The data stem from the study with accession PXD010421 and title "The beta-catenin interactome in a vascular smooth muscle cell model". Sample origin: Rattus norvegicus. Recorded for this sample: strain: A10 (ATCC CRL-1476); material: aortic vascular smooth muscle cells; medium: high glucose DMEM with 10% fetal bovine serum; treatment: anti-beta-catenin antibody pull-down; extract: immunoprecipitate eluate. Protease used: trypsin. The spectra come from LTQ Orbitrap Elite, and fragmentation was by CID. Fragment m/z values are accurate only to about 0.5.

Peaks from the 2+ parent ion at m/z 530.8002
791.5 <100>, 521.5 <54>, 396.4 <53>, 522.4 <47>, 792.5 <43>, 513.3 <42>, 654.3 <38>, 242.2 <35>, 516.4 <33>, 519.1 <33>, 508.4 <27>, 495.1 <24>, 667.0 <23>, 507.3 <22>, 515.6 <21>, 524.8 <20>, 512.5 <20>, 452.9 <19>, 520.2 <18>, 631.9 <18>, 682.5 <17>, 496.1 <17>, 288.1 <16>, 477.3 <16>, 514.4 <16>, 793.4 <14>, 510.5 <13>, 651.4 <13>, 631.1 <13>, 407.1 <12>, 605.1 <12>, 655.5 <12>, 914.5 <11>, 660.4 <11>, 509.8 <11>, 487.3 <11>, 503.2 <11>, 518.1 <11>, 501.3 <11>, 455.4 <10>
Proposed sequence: [+57.0215]-VLHFFNVK
Certainty: 80%
Other possibilities: something unlisted - 20%
Precursor neutral mass: 1059.586 Da
Fragment ions: 791.5 -> y6+; 521.5 -> parent-H2O++; 396.4 -> y6++; 792.5 -> y6+ isotope; 654.3 -> y5+; 242.2 -> a2+; 507.3 -> y4+; 452.9 -> y7++; 407.1 -> b3+; 655.5 -> y5+ isotope; 914.5 -> b7+